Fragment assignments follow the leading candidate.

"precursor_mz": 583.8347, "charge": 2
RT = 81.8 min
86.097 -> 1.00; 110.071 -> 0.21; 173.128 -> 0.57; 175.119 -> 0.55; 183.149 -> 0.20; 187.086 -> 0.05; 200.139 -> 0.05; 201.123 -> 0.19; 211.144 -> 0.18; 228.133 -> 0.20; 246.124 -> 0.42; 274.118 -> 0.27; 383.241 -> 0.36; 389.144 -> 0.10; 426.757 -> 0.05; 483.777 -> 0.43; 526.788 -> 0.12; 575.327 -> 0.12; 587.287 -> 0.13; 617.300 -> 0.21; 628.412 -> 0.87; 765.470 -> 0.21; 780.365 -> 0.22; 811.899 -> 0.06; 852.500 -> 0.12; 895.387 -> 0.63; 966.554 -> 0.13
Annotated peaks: 175.12 [y1 +R]; 628.41 [y6]; 765.47 [y7 +H]; 383.24 [y7++]; 852.50 [y8 +S]; 426.76 [y8++]; 966.55 [y9 +N]; 483.78 [y9++]; 201.12 [b2 +SL]; 173.13 [a2]; 575.33 [parent-NH3++]; 200.14 [int(LN-CO)]; 228.13 [int(LN)]; 86.10 [L/I immonium]; 110.07 [H immonium]
Top candidate: SLNSHGIVAIR
Confidence: 0.99
Mods: none; Precursor mass error: -1.6 ppm; Explained intensity: 66%; Bonds covered: 5 of 10; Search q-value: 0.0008; Protein: Cell division protein FtsA (ftsA, Q88N72); Order not shown by the fragments: S1-L2, G6-I10

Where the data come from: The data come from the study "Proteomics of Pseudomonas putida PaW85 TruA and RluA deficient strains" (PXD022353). Sample from Pseudomonas putida KT2440. Recorded for this sample: strain: PaW85 (KT2440 isogenic); material: whole cells; genotype: rluA deletion; medium: M9 glucose + casamino acids; time: mid-log phase. Digestion enzyme: trypsin. Instrument | LTQ Orbitrap XL.